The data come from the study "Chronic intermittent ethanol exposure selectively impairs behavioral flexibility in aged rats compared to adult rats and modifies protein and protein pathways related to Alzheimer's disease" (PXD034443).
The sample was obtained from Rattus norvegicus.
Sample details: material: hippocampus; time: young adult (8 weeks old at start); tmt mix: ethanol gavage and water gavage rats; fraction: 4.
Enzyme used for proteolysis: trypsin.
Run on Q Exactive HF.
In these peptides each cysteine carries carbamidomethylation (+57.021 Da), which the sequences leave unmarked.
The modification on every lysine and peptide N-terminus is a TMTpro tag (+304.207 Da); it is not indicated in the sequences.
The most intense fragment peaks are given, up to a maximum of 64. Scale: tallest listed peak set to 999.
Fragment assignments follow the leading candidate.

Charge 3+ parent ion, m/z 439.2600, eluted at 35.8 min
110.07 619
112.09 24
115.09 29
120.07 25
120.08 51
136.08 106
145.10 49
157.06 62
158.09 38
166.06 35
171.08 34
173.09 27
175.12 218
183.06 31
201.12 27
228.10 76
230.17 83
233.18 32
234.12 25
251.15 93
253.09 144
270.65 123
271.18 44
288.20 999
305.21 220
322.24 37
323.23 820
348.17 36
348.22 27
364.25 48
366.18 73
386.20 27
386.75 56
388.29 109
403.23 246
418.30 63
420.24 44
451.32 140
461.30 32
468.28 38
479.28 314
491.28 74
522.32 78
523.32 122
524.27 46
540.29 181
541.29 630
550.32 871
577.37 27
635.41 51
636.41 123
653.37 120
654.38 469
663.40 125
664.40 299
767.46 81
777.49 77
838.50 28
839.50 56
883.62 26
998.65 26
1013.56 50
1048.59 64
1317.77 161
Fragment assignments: y(1) (175.12), y(2) (288.20), y(3) (403.23), y(4) (540.29), y(4)++ (270.65), y(5) (653.37), b(2) (479.28), b(3) (550.32), b(4) (663.40), y(1)-NH3 (158.09), y(2)-NH3 (271.18), y(3)-NH3 (386.20), a(1) (364.25), a(3) (522.32), a(4) (635.41), int LH (251.15), int HD (253.09), int LHD (366.18), imm H (110.07), imm R-NH3 (112.09), cleaved tag (305.21)
Suggested sequence: SSALLHDLR (99%)
PTMs: only the fixed ones | Error: +0.1 ppm | Backbone bonds with an ion: 7 of 8 | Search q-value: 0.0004 | Source protein: MAP kinase-activating death domain protein (Madd, O08873) | Taxon: Rattus norvegicus | Order not fixed by the main ion series: S1-S2